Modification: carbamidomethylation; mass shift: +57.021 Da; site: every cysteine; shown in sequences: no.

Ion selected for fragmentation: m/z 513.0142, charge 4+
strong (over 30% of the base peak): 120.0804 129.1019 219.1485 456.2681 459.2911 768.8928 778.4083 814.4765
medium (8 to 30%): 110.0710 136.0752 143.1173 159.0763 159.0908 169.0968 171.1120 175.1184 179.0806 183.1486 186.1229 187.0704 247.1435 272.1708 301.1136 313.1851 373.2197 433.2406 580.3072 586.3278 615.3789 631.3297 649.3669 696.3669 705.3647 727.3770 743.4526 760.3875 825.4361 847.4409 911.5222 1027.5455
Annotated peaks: immonium H (110.0710), immonium F (120.0804), y1-H2O (129.1019), immonium Y (136.0752), a2 (159.0763), b2 (187.0704), b3 (301.1136), internal-PSK (313.1851), y4 (459.2911), y12++ (631.3297), y15++ (768.8928), y16++ (825.4361), y10 (1027.5455)
Rank 1: ADNVLGAFYAHTSTAAPSKK (90%)
Mods: none; Calculated monoisotopic mass: 2048.0327 Da; Mass error: -2.4 ppm; Explained intensity: 35%; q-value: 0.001

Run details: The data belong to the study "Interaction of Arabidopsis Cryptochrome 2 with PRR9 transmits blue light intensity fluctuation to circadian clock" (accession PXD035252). Material from Arabidopsis thaliana was analysed. Sample conditions: genotype: PRR9:PRR9-GFP transgenic; material: seedlings; treatment: blue light 40 µmol m-2 s-1; time: 5 h blue light from ZT0 (ZT5); medium: MS medium with 3% sucrose; extract: GFP-Trap immunoprecipitation of PRR9-GFP, on-bead trypsin digest. The enzyme used for digestion was trypsin. Instrument = Orbitrap Fusion Lumos; fragmentation = HCD.